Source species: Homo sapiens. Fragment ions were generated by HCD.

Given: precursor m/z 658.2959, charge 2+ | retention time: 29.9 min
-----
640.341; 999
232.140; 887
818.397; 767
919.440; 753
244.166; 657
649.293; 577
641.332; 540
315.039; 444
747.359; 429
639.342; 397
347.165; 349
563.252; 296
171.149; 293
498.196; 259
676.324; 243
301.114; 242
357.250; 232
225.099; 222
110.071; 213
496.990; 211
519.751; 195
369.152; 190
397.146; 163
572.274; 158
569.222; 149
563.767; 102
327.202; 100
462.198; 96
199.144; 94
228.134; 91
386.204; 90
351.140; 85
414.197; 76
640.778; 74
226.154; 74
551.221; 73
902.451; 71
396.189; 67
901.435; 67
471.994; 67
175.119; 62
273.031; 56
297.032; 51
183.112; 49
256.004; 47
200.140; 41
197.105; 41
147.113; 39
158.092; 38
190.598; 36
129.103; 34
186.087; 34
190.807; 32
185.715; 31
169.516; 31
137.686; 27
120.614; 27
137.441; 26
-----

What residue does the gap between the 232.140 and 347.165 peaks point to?
For a gap of 115.025, the match is aspartate (D), with residue mass 115.027.

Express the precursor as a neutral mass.
1314.577 Da; that is (m/z − 1.00728) times 2.

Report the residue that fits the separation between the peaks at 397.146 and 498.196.
The gap is 101.050, which matches threonine (T), residue mass 101.048.

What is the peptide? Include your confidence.
GDSHTAALTDDGR
Certainty: firm, 99%

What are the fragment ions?
  110.071 imm. H
  158.092 y1-NH3
  175.119 y1
  197.105 internal-SH-CO
  225.099 internal-SH
  232.140 y2
  347.165 y3
  369.152 a4
  397.146 b4
  462.198 y4
  498.196 b5
  519.751 y10-H2O++
  551.221 b6-H2O
  563.252 y5
  563.767 y11-NH3++
  569.222 b6
  572.274 y11++
  649.293 prec-H2O++
  676.324 y6
  747.359 y7
  818.397 y8
  901.435 y9-H2O
  919.440 y9

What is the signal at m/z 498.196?
m/z 498.196 is assigned as b5, that is, the first 5 residues (GDSHT), charge 1+.

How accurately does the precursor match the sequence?
The theoretical m/z is 658.2973, which gives an error of -2.1 ppm.